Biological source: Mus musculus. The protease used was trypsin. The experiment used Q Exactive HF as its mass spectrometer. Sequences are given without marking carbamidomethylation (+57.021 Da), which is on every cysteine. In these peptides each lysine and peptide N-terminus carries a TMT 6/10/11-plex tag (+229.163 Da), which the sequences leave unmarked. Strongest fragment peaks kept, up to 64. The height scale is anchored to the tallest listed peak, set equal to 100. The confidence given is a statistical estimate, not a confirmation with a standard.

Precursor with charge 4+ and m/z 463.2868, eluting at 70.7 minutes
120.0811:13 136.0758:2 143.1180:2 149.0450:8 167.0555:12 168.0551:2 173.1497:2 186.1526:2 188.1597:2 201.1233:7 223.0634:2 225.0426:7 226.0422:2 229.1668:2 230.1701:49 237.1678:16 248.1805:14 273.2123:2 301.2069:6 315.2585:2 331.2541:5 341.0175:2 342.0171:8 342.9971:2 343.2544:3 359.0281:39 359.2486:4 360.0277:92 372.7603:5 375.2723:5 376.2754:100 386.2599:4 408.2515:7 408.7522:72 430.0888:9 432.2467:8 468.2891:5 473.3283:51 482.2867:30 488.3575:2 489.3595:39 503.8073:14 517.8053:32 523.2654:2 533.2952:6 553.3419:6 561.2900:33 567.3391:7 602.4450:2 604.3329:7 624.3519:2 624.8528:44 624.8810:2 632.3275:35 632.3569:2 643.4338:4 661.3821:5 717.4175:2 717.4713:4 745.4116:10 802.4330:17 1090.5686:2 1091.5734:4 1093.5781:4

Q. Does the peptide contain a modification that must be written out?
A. No, none.

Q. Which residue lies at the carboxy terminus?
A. Lysine, i.e. K.

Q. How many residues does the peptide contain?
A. The peptide is 10 residues long.

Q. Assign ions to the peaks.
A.
- y1, 376.2754
- y2, 489.3595
- y3, 602.4450
- y4, 717.4713
- b3 2+, 408.7522
- b4 2+, 482.2867
- b5 2+, 517.8053
- b6 2+, 567.3391
- b7 2+, 624.8528
- y1-NH3, 359.2486
- imm(F), 120.0811
- cleaved tag, 230.1701

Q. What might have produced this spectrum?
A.
* NKDFAVDIIK | 90%